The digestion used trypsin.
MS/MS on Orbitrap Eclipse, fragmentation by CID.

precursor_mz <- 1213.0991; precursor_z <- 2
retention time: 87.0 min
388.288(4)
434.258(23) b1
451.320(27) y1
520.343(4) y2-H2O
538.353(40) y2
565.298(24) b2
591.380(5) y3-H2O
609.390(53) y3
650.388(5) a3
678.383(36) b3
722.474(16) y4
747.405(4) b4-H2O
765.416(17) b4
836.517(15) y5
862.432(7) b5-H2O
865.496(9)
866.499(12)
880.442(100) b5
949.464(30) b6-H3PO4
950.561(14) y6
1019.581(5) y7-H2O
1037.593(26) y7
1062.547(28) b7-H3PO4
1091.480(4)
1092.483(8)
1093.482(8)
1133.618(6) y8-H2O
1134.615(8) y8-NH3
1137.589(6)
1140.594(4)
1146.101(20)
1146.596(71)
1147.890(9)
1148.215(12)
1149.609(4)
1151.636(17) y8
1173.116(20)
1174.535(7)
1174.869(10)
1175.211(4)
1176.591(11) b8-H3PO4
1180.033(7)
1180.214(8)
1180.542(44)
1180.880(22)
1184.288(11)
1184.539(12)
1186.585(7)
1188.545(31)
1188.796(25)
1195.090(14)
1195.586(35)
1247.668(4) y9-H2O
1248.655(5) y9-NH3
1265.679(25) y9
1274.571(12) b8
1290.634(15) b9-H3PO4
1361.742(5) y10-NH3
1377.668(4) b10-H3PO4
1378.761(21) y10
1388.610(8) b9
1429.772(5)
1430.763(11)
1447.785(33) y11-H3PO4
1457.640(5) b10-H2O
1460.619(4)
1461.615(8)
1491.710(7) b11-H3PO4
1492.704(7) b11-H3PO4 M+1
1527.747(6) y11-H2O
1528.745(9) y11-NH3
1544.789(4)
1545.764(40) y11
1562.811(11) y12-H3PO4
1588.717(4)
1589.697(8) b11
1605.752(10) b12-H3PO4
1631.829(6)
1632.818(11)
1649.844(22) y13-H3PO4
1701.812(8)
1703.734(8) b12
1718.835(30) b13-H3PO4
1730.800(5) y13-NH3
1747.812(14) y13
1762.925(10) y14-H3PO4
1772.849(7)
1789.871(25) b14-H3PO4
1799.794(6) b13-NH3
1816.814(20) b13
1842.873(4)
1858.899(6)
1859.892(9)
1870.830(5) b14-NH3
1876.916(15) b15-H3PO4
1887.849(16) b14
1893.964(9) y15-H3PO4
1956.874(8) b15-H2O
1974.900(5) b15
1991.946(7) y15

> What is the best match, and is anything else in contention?
(tmtpro)-EMLSDS(ph)LNNSNNIASK(tmtpro)
Posterior probability: 99%

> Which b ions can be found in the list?
b1, b2, b3, b4, b5, b8, b9, b11, b12, b13, b14 and b15.

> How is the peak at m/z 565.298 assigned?
m/z 565.298 is identified as b2, representing the first 2 residues (EM), charge 1+.

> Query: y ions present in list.
y1, y2, y3, y4, y5, y6, y7, y8, y9, y10, y11, y13 and y15.

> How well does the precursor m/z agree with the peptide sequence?
With a calculated m/z of 1213.0999, the error comes to -0.7 ppm.